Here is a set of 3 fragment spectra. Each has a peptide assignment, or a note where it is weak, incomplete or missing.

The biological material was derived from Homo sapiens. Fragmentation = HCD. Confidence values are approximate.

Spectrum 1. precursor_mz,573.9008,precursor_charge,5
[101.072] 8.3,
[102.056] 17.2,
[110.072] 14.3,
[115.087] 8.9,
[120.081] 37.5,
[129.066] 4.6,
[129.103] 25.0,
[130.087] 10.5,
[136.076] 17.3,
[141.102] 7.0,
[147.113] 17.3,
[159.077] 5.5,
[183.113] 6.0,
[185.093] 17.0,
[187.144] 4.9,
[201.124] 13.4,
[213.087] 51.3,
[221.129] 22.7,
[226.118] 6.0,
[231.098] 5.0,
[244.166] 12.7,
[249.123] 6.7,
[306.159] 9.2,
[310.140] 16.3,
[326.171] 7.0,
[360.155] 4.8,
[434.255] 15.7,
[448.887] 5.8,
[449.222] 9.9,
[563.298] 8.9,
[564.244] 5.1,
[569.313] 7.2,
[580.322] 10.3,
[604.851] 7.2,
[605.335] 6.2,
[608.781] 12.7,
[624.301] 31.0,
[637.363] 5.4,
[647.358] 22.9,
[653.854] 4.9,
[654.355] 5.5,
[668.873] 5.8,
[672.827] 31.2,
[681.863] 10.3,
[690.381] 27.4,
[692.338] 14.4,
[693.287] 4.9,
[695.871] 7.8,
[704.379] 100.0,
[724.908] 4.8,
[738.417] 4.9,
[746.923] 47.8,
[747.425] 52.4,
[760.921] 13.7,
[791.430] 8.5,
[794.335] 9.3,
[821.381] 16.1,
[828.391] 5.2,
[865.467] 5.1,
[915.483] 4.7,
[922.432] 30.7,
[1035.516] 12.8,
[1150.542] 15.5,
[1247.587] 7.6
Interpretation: TFTQRSRLFVGNLPPDITEEEMRK picked at isotope +1
Estimated confidence: fairly high
Chemical formula: C125H202N36O39S; Observed mass: 2864.468 Da (M+1 peak); Order not fixed by the main ion series: T1-F2, T3-F9, V10-G11, M22-R23
Identified fragments: 101.072 = imm Q, 102.056 = imm E, 120.081 = imm F, 129.103 = y(1)-H2O, 130.087 = y(1)-NH3, 147.113 = y(1), 185.093 = int(PD-CO), 213.087 = int(PD), 221.129 = a(2), 231.098 = int(TE), 249.123 = b(2), 310.140 = int(PPD), 326.171 = int(PDI), 434.255 = y(3), 448.887 = y(11)+++, 449.222 = y(11)+++ isotope, 563.298 = y(4), 569.313 = b(9)++, 624.301 = y(10)++, 647.358 = b(11)++, 672.827 = y(11)++, 692.338 = y(5), 695.871 = b(12)-NH3++, 704.379 = b(12)++, 760.921 = b(13)++, 821.381 = y(6), 915.483 = b(16)++, 922.432 = y(7), 1035.516 = y(8), 1150.542 = y(9), 1247.587 = y(10)

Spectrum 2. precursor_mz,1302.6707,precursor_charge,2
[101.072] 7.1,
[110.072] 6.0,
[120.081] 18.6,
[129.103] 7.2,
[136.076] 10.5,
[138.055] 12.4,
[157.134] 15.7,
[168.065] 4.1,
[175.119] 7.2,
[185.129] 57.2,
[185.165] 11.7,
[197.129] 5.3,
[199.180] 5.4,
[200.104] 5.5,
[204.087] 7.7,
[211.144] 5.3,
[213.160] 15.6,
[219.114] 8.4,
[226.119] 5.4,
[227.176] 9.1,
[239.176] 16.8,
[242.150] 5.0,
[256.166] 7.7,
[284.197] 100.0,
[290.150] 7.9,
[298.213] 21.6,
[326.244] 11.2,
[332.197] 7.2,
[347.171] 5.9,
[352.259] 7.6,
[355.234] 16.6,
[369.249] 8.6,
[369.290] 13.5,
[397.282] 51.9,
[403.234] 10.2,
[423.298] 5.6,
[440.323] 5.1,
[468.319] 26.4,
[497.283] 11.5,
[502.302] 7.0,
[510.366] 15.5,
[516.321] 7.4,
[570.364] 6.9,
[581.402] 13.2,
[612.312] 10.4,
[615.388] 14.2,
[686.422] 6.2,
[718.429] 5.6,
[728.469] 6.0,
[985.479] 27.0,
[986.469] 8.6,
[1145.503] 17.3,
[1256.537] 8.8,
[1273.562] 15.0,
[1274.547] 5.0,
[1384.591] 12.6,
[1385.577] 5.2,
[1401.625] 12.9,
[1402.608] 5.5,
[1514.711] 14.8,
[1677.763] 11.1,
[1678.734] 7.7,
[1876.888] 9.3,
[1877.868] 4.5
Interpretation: ALVLIAFAQYLQ[+0.9840]QC[+57.0215]PFEDHVKL
Estimated confidence: low
Could also be: ALVLIAFAQYLQQ[+0.9840]C[+57.0215]PFEDHVKL, very low
Observed mass: 2603.327 Da
Identified fragments, assuming the first: 101.072 = imm Q, 110.072 = imm H, 120.081 = imm F, 136.076 = imm Y, 157.134 = a(2), 185.129 = b(2), 185.165 = int(LV-CO), 199.180 = int(LI-CO), 200.104 = int(AQ), 213.160 = int(LV), 219.114 = int(AF), 227.176 = int(LI), 284.197 = b(3), 290.150 = int(AFA), 298.213 = int(LIA), 326.244 = int(LVL), 332.197 = int(IAF), 347.171 = int(FAQ), 397.282 = b(4), 403.234 = int(IAFA), 510.366 = b(5), 581.402 = b(6), 728.469 = b(7), 1401.625 = y(11), 1514.711 = y(12), 1876.888 = y(15)

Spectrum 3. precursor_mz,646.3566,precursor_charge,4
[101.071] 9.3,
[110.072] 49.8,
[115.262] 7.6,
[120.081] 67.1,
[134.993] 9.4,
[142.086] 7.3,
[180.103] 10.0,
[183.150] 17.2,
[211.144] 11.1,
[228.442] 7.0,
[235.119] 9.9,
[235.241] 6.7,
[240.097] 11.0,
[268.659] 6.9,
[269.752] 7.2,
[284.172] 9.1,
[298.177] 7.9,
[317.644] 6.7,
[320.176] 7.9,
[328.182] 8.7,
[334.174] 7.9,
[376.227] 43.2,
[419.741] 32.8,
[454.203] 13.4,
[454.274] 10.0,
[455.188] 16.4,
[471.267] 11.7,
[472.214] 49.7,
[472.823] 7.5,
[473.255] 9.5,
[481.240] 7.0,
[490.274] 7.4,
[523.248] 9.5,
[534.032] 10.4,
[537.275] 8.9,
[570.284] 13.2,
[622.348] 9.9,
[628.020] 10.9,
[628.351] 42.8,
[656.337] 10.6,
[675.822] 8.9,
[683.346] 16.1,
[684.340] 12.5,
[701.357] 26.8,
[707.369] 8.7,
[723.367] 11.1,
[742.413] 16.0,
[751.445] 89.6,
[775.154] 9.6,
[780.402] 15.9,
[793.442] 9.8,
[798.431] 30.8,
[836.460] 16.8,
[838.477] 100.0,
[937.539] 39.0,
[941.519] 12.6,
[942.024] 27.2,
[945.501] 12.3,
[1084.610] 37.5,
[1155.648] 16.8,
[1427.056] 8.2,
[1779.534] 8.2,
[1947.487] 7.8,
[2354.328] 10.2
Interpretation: [+43.0058]-NWKKTPLSTGGTLAFVSPSLAVHK
Estimated confidence: fairly high
Chemical formula: C118H188N32O33; Precursor error: -1.7 ppm; Observed mass: 2581.397 Da; Order not fixed by the main ion series: N1-T5, S8-T9, G10-L13, P18-L20, A21-V22, H23-K24
Identified fragments: 110.072 = imm H, 120.081 = imm F, 183.150 = int(PL-CO), 211.144 = int(PL), 284.172 = y(2), 298.177 = int(PLS), 334.174 = int(FVS), 376.227 = y(7)++, 419.741 = y(8)++, 454.274 = y(4), 628.020 = y(19)+++, 684.340 = b(5)-NH3, 742.413 = y(15)++, 751.445 = y(7), 780.402 = b(6)-H2O, 798.431 = b(6), 836.460 = y(17)++, 838.477 = y(8), 937.539 = y(9), 941.519 = y(19)++, 942.024 = y(19)++ isotope, 1084.610 = y(10), 1155.648 = y(11)